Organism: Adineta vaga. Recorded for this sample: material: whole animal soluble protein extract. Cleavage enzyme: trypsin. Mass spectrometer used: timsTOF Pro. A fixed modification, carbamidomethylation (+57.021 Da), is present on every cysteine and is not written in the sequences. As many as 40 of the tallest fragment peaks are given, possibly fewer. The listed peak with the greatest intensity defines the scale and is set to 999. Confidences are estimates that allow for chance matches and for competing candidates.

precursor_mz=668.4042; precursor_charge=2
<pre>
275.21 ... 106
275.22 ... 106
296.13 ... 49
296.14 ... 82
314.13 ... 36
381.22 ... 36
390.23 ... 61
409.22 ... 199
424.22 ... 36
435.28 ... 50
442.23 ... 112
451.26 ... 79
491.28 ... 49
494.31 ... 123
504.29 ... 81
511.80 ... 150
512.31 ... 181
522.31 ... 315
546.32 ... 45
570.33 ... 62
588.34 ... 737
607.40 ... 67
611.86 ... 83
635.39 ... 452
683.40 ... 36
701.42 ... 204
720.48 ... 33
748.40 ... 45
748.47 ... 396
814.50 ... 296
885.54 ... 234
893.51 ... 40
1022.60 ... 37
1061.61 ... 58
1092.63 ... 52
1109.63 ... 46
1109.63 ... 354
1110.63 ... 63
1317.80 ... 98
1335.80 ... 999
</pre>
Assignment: LLSHAIIPTDKK
ID confidence: firm
Modified residues: none; Calculated monoisotopic mass: 1334.7922 Da; Error: +1.2 ppm; Share of listed intensity explained: 86%; Backbone bonds with an ion: 10 of 11; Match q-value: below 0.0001; Precursor neutral mass: 1334.794 Da; Residues the ladder does not order: none
Interpreted peaks: 275.21: y2, 390.23: y3, 491.28: y4, 588.34: y5, 701.42: y6, 814.50: y7, 885.54: y8, 1022.60: y9, 511.80: y9 2+, 1109.63: y10, 611.86: y11 2+, 451.26: b4, 522.31: b5, 635.39: b6, 748.47: b7, 1061.61: b10, 570.33: y5-H2O, 683.40: y6-H2O, 546.32: y10-H2O 2+, 504.29: b5-H2O, 494.31: a5, 607.40: a6, 720.48: a7, 1335.80: precursor, 296.14: int SHA, 409.22: int LSHA, 442.23: int PTDK, 512.31: y9 2+ 13C, 1110.63: y10 13C